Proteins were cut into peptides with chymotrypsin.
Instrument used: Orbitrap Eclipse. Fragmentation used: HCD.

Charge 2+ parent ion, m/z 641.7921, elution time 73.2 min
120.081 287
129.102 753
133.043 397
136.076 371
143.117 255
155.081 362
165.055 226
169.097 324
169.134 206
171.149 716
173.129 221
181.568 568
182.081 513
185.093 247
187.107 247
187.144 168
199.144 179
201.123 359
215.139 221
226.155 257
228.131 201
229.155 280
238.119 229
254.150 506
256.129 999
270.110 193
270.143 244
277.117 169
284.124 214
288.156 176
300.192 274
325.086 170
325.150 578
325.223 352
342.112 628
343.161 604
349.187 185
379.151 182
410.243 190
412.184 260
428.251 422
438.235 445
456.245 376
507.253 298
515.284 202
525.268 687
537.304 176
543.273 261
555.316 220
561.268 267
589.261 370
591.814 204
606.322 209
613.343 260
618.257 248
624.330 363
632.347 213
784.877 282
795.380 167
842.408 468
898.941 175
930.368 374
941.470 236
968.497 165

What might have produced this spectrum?
GPVVPDGYGVC[Carbamidomethyl]Y, probability 0.99

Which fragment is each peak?
182.081 → y1
342.112 → y2
930.368 → y8
155.081 → b2
254.150 → b3
842.408 → b9
941.470 → b10
226.155 → a3
133.043 → imm C(cam)
136.076 → imm Y

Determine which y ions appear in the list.
y1, y2 and y8.